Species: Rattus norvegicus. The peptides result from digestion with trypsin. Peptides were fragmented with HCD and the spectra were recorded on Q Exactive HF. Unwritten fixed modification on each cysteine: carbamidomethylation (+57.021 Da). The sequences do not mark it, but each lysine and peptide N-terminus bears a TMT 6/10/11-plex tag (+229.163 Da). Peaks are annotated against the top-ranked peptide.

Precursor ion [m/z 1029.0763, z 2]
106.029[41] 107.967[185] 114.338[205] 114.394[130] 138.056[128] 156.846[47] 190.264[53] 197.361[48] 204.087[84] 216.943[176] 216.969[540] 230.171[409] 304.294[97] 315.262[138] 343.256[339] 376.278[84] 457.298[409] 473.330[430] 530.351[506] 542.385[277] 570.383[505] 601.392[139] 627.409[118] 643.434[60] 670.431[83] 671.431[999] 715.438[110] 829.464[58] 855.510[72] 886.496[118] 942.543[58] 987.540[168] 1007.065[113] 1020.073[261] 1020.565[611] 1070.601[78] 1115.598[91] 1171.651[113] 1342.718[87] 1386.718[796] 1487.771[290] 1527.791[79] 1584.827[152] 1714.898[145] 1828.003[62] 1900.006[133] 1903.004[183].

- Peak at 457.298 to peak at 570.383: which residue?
  The residue matching the gap of 113.085 is leucine or isoleucine (L/I), residue mass 113.084.

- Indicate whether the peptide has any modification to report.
  No modification to report.

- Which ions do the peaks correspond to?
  {"y1": 376.278, "y2": 473.330, "y3": 530.351, "y4": 601.392, "y5": 715.438, "y6": 829.464, "y7": 886.496, "y8": 987.540, "y10": 1115.598, "y13": 1386.718, "y14": 1487.771, "y16": 1714.898, "b1": 343.256, "b2": 457.298, "b3": 570.383, "b4": 671.431, "b6": 855.510, "b7": 942.543, "b9": 1070.601, "b10": 1171.651, "b12": 1342.718, "b14": 1527.791, "b15": 1584.827, "a1": 315.262, "a3": 542.385, "a4": 643.434, "parent-H2O^2+": 1020.073, "parent-NH3^2+": 1020.565, "whole tag": 230.171}

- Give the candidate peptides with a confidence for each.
  - LNITPSSGATGNNAGPK - 0.99

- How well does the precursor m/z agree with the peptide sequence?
  That is an error of +3.0 ppm, since the calculated m/z is 1029.0732.

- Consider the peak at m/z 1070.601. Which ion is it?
  It is b9 at m/z 1070.601: the first 9 residues (LNITPSSGA), charge 1+.

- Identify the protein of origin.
  Protein NDRG1 (Ndrg1, Q6JE36), residues 372 to 388; the same sequence is also encoded elsewhere (other genes: 1).